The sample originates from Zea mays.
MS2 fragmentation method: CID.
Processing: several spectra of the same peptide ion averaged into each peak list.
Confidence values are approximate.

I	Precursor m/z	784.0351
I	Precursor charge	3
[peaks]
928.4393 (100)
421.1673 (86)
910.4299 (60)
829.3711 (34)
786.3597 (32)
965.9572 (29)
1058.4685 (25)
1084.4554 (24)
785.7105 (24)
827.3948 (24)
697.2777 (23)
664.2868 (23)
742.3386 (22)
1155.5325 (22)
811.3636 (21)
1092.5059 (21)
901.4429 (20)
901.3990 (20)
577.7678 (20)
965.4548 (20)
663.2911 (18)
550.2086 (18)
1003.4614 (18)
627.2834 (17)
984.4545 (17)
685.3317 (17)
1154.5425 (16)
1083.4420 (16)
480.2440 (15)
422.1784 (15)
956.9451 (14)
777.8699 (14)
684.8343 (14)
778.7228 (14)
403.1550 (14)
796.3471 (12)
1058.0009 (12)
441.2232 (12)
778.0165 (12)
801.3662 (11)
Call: AYHEQLSVPEITN(+0.98)AVFEPSSM, probability 0.99
Molecular formula: C104H156N24O36S | Calculated mass: 2349.0835 Da | Cleavages seen: 11 of 20 | Stretches of unproven order: A1-Y2, H3-L6, P9-E10, N13-A14, P18-M21
Ion assignments:
y4: 421.17
y5: 550.21
y6: 697.28
y7: 796.35
y10: 1083.44
y19^2: 1058.47
b6: 742.34
b7: 829.37
b8: 928.44
b10: 1154.54
b10^2: 577.77
b12^2: 684.83
b14^2: 777.87
b15^2: 827.39
b17^2: 965.45
y4-H2O: 403.16
b7-H2O: 811.36
b8-H2O: 910.43
b17-NH3^2: 956.95
b20-NH3^2: 1092.51
a7: 801.37
prec-H2O^3: 778.02
internal PEIT: 441.22
internal PEITN(+0.98)A: 627.28
y4 isotope: 422.18
b12^2 isotope: 685.33
b17^2 isotope: 965.96
b10 isotope: 1155.53